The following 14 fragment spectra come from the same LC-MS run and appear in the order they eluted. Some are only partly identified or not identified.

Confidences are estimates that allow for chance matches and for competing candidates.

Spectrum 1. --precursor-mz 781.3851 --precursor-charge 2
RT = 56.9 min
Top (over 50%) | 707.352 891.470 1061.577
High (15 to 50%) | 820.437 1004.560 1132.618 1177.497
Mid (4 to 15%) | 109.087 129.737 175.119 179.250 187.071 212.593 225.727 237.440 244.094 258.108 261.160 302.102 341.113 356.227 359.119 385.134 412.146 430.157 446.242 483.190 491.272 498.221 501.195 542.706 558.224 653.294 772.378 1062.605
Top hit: AGDDAAGLAISEK[Carbamidomethyl]MR
Estimated probability: 70%
Matched peaks: 175.119 y(1) | 187.071 int. DA | 244.094 b(3) | 258.108 int. DAA | 341.113 b(4)-H2O | 359.119 b(4) | 412.146 b(5)-H2O | 430.157 b(5) | 446.242 y(7)++ | 483.190 b(6)-H2O | 491.272 y(3) | 501.195 b(6) | 558.224 b(7) | 653.294 b(8)-H2O | 707.352 y(5) | 772.378 parent-H2O++ | 820.437 y(6) | 891.470 y(7) | 1004.560 y(8) | 1061.577 y(9) | 1132.618 y(10)

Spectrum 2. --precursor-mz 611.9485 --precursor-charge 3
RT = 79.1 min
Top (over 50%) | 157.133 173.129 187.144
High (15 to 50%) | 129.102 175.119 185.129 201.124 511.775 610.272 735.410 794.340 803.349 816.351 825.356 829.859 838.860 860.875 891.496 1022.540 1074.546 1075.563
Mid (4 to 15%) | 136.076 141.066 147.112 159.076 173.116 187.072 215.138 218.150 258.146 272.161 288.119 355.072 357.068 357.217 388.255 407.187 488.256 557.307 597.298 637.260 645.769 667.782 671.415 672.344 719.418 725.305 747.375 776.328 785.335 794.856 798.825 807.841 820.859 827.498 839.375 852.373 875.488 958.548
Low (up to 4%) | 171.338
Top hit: IASIDDLSFSGTTQGQR and a calcium ion in place of two protons (+37.947 Da), position not fixed by the fragments
Estimated probability: 90%
Source protein: Amidase enhancer (lytB, Q02113)
Matched peaks: 157.133 a(2) | 175.119 y(1) | 185.129 b(2) | 272.161 b(3) | 488.256 y(4) | 667.782 y(12)++ | 672.344 y(6)-H2O | 725.305 y(13)++ | 747.375 y(7) | 816.351 y(15)-H2O++ | 825.356 y(15)++ | 852.373 y(16)-NH3++ | 860.875 y(16)++

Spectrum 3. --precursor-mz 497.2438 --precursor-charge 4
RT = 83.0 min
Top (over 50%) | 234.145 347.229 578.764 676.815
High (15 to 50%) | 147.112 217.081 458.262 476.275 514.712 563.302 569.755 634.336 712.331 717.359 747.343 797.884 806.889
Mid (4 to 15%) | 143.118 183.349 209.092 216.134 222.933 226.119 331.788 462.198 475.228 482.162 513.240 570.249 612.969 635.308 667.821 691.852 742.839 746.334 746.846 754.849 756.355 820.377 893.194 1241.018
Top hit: MNKTELINAVAEASELSK + a calcium ion in place of two protons (+37.947 Da) (site open)
Estimated probability: 90%
Source protein: DNA-binding protein HU 1 (hbs, P08821)
Matched peaks: 147.112 y(1) | 216.134 y(2)-H2O | 217.081 int. SE | 234.145 y(2) | 347.229 y(3) | 458.262 y(4)-H2O | 475.228 b(4) | 476.275 y(4) | 563.302 y(5) | 569.755 y(11)-H2O++ | 570.249 y(11)-NH3++ | 578.764 y(11)++ | 634.336 y(6) | 635.308 y(12)++ | 667.821 b(12)-H2O++ | 676.815 b(12)++ | 691.852 y(13)++ | 712.331 b(13)++ | 717.359 b(6) | 746.846 b(14)-H2O++ | 747.343 b(14)-NH3++ | 756.355 y(14)++ | 797.884 y(15)-H2O++ | 806.889 y(15)++ | 820.377 b(15)++

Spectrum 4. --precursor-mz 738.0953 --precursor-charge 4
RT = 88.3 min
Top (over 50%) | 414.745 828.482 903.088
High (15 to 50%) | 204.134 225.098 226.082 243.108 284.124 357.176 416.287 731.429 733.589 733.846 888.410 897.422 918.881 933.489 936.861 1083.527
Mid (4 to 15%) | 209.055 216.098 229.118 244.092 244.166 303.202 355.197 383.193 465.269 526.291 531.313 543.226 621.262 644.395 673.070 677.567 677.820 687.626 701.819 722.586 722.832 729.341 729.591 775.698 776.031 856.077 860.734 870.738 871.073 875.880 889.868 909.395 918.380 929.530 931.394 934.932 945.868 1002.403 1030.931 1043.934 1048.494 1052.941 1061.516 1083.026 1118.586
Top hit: QNPGEVC[Carbamidomethyl]PAKWEEGGETLTPSLDLVGK, carrying a calcium ion in place of two protons (+37.947 Da) at an undetermined site
Estimated probability: 90%
Source protein: Alkyl hydroperoxide reductase C (ahpC, P80239)
Matched peaks: 204.134 y(2) | 225.098 b(2)-H2O | 226.082 b(2)-NH3 | 229.118 int. EV | 243.108 b(2) | 244.092 int. EGG | 284.124 int. PGE | 303.202 y(3) | 383.193 int. PGEV | 414.745 y(8)++ | 416.287 y(4) | 465.269 y(9)++ | 531.313 y(5) | 543.226 int. PGEVC[Carbamidomethyl] | 644.395 y(6) | 677.567 y(25)++++ | 677.820 y(25)++++ 13C | 731.429 y(7) | 733.589 parent-H2O++++ | 733.846 parent-NH3++++ | 775.698 y(21)+++ | 776.031 y(21)+++ 13C | 828.482 y(8) | 870.738 y(24)+++ | 871.073 y(24)+++ 13C | 903.088 y(25)+++ | 929.530 y(9) | 934.932 y(17)++ | 945.868 b(17)-NH3++ | 1002.403 b(18)-NH3++ | 1052.941 b(19)-NH3++ | 1083.026 y(20)++ | 1083.527 y(20)++ 13C

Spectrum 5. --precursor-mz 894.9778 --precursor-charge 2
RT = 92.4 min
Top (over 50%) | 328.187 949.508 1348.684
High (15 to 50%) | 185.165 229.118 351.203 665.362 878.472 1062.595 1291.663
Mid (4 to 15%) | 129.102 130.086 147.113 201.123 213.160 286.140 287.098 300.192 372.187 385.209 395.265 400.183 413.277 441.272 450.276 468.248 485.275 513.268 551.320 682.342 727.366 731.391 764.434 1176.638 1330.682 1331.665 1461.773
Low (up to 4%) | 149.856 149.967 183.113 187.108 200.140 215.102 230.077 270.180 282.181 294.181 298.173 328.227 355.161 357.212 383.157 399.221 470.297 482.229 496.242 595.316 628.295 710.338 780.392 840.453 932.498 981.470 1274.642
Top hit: LDVIGN[Deamidated]NIANVNTVGFK
Estimated probability: 95%
Chemical formula: C79H129N21O26 | Explained intensity: 91% | Source protein: Flagellar basal-body rod protein FlgG (flgG, P23446)
Matched peaks: 129.102 y(1)-H2O | 130.086 y(1)-NH3 | 147.113 y(1) | 185.165 int. VI-CO | 187.108 int. DV-CO | 201.123 a(2) | 213.160 int. VI | 215.102 int. DV | 229.118 b(2) | 230.077 int. N[Deamidated]N | 270.180 int. VIG | 286.140 int. IGN[Deamidated] | 287.098 int. GN[Deamidated]N | 294.181 y(2) | 300.192 a(3) | 328.187 b(3) | 351.203 y(3) | 372.187 int. NTVG | 385.209 int. DVIG | 400.183 int. IGN[Deamidated]N | 413.277 a(4) | 441.272 b(4) | 450.276 y(4) | 551.320 y(5) | 595.316 b(6)-H2O | 665.362 y(6) | 710.338 b(7)-NH3 | 727.366 b(7) | 731.391 y(14)++ | 764.434 y(7) | 840.453 b(8) | 878.472 y(8) | 949.508 y(9) | 1062.595 y(10) | 1176.638 y(11) | 1274.642 y(12)-NH3 | 1291.663 y(12) | 1330.682 y(13)-H2O | 1331.665 y(13)-NH3 | 1348.684 y(13) | 1461.773 y(14)

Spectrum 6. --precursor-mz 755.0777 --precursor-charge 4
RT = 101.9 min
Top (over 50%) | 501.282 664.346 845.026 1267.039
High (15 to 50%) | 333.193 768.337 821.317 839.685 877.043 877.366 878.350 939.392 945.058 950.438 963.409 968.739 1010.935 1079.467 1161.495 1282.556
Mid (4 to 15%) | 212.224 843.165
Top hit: IAGENPDYHTEDLFNAIENGDYPAWK with a calcium ion in place of two protons (+37.947 Da) (unlocalised)
Estimated probability: 40%
Matched peaks: 333.193 y(2) | 501.282 y(4) | 664.346 y(5) | 845.026 y(21)+++ | 945.058 y(24)+++ | 950.438 y(8) | 968.739 y(25)+++ | 1010.935 y(17)++ | 1267.039 y(21)++

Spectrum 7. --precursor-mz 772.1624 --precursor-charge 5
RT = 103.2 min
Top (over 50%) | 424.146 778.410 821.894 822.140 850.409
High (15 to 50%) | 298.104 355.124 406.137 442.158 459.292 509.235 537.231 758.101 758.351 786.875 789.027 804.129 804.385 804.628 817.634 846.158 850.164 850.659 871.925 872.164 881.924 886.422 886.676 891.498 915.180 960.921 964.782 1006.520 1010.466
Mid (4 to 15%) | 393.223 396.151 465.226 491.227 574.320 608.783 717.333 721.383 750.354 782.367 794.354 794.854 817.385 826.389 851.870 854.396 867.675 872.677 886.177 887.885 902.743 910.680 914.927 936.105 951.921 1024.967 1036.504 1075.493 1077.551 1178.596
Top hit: EADGSIAALHSVNDLDVTKFADNAADTADIGFDAQLK + a calcium ion in place of two protons (+37.947 Da) (site open)
Estimated probability: 40%
Matched peaks: 298.104 b(3)-H2O | 355.124 b(4)-H2O | 393.223 int. AALH | 442.158 b(5)-H2O | 459.292 y(4) | 574.320 y(5) | 717.333 y(20)+++ | 721.383 y(6) | 750.354 y(21)+++ | 778.410 y(7) | 826.389 y(23)+++ | 851.870 y(16)++ | 891.498 y(8) | 902.743 y(25)+++ | 951.921 y(18)-H2O++ | 960.921 y(18)++ | 964.782 y(27)+++ | 1006.520 y(9) | 1010.466 y(28)+++ | 1024.967 y(19)++ | 1075.493 y(20)++ | 1077.551 y(10) | 1178.596 y(11)

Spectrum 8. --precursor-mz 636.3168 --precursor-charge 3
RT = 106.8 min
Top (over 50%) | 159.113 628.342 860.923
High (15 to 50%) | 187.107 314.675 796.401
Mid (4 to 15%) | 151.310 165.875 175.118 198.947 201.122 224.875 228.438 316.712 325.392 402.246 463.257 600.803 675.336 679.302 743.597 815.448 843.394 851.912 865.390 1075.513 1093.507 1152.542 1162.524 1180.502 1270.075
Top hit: SVEELVADLDSVPENIR with a sodium ion in place of a proton (+21.982 Da) (unlocalised)
Estimated probability: 90%
Source protein: Superoxide dismutase [Mn] (sodA, P54375)
Matched peaks: 159.113 a(2) | 175.118 y(1) | 187.107 b(2) | 314.675 y(5)++ | 402.246 y(3) | 628.342 y(5) | 675.336 y(12)++ | 796.401 y(14)++ | 851.912 y(15)-H2O++ | 860.923 y(15)++ | 865.390 b(8) | 1093.507 b(10) | 1162.524 b(11)-H2O

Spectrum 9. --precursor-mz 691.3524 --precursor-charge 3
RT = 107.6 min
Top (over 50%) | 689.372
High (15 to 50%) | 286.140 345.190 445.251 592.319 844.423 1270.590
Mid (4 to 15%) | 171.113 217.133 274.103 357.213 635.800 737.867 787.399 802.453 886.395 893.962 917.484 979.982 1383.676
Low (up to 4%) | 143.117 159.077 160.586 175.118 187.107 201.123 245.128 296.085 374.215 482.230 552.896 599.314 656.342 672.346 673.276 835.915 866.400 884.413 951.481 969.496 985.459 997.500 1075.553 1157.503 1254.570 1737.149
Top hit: no confident match

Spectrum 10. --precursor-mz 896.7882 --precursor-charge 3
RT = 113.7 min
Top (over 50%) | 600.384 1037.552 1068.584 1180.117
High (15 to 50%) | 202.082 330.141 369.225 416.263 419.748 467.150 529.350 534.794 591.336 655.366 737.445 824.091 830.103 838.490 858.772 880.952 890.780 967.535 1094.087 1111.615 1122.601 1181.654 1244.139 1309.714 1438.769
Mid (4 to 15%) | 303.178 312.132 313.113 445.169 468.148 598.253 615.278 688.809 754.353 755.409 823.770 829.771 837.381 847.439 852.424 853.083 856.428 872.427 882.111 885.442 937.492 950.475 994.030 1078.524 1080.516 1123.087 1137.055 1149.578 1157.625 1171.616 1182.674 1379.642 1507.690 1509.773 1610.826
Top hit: unknown

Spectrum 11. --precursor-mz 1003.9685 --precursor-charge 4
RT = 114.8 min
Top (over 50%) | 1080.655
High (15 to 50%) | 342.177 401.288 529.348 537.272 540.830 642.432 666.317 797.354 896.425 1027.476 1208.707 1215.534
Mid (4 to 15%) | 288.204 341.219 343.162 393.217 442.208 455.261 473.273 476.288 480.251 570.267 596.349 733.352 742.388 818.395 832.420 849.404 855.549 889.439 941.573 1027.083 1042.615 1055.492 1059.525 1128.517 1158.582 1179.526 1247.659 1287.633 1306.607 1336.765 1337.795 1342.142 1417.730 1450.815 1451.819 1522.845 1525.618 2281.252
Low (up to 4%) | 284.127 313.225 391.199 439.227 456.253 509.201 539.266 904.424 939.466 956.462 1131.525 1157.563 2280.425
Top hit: GILGYSEEPLVSGDYN[Deamidated]GNKNSSTIDALSTMVMEGSM[Oxidation]VK with an M+2 precursor
Estimated probability: 65%
Other candidates: GILGYSEEPLVSGDYNGNKN[Deamidated]SSTIDALSTMVMEGSM[Oxidation]VK with an M+2 precursor (confidence 15%); GILGYSEEPLVSGDYNGN[Deamidated]KNSSTIDALSTMVMEGSM[Oxidation]VK with an M+2 precursor (confidence 10%)
Source protein: Glyceraldehyde-3-phosphate dehydrogenase 1 (gapA, P09124)
Matched peaks (top candidate): 313.225 a(4) | 341.219 b(4) | 393.217 y(3) | 473.273 y(5)-CH4SO | 480.251 y(4) | 537.272 y(5) | 666.317 y(6) | 797.354 y(7) | 849.404 b(8) | 896.425 y(8) | 1027.476 y(9) | 1059.525 b(10) | 1128.517 y(10) | 1215.534 y(11) | 1306.607 b(25)++ | 1342.142 b(26)++

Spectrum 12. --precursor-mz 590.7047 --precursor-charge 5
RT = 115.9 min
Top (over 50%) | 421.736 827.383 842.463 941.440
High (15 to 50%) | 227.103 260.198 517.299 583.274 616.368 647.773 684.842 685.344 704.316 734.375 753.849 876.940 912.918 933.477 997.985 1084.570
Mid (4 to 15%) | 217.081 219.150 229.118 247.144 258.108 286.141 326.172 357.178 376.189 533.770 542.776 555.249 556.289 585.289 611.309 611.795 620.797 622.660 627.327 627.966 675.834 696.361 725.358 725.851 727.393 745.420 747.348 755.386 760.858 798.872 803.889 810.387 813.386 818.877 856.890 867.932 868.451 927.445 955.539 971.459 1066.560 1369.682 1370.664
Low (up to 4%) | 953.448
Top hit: IGITHFAQSELGDIVFVELPEVGAEIK with a calcium ion in place of two protons (+37.947 Da) (unlocalised)
Estimated probability: 90%
Source protein: Glycine cleavage system H protein (gcvH, O32174)
Matched peaks: 217.081 int. SE | 219.150 int. VF-CO | 227.103 int. PE | 229.118 int. DI | 247.144 int. VF | 258.108 int. GAE | 260.198 y(2) | 286.141 int. LGD | 326.172 int. PEV | 357.178 int. EVGA | 421.736 y(8)++ | 517.299 y(5) | 533.770 b(10)-H2O++ | 542.776 b(10)++ | 583.274 int. PEVGAE | 611.309 y(11)++ | 616.368 y(6) | 675.834 y(12)-H2O++ | 684.842 y(12)++ | 685.344 b(13)++ | 727.393 y(7)-H2O | 734.375 y(13)++ | 745.420 y(7) | 842.463 y(8) | 867.932 y(16)-H2O++ | 876.940 y(16)++ | 933.477 y(17)++ | 955.539 y(9) | 997.985 b(18)++ | 1369.682 b(13)

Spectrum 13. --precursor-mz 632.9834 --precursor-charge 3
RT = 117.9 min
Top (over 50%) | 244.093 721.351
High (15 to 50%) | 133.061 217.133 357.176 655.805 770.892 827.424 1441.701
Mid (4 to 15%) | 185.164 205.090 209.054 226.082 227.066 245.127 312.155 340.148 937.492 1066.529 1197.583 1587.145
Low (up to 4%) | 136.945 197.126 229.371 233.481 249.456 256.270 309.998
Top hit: DQLVPFMEGLLNKEEI plus a sodium ion in place of a proton (+21.982 Da), site not determined
Estimated probability: 40%
Matched peaks: 197.126 int. VP | 217.133 int. PF-CO | 226.082 b(2)-H2O | 227.066 b(2)-NH3 | 244.093 b(2) | 245.127 int. PF | 340.148 b(3)-NH3 | 357.176 b(3) | 721.351 y(12)++ | 770.892 y(13)++ | 827.424 y(14)++ | 937.492 y(8) | 1066.529 y(9) | 1197.583 y(10) | 1441.701 y(12)

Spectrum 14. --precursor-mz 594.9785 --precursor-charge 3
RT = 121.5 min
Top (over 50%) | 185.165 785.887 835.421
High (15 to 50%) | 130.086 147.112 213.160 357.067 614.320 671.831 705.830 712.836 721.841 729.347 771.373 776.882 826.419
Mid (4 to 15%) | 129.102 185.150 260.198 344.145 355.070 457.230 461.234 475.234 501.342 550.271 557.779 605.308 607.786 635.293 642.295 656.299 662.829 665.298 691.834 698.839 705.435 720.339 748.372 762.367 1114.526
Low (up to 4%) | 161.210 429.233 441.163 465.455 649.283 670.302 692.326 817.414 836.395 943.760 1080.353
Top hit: IVLDDLIEEGFGALIK plus a calcium ion in place of two protons (+37.947 Da), site not determined
Estimated probability: 90%
Source protein: (R,R)-butanediol dehydrogenase (bdhA, O34788)
Matched peaks: 129.102 y(1)-H2O | 130.086 y(1)-NH3 | 147.112 y(1) | 185.165 a(2) | 213.160 b(2) | 260.198 y(2) | 344.145 int. LDD | 457.230 int. LDDL | 501.342 y(5) | 557.779 y(10)++ | 605.308 y(11)-H2O++ | 614.320 y(11)++ | 662.829 y(12)-H2O++ | 671.831 y(12)++ | 705.435 y(7) | 720.339 y(13)-H2O++ | 729.347 y(13)++ | 776.882 y(14)-H2O++ | 785.887 y(14)++ | 826.419 y(15)-H2O++ | 835.421 y(15)++

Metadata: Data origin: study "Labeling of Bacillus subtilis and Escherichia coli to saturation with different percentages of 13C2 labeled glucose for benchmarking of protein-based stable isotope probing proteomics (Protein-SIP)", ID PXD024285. The study's record names Escherichia coli and Bacillus subtilis subsp. subtilis 6051-HGW. The sample: strain: ATCC 6051; material: cells; medium: Bacillus minimal medium with glucose; treatment: glucose-2-13C labeling; dose: 0% 13C2 glucose (natural abundance). Enzyme: trypsin. These are HCD spectra acquired on Q Exactive Plus.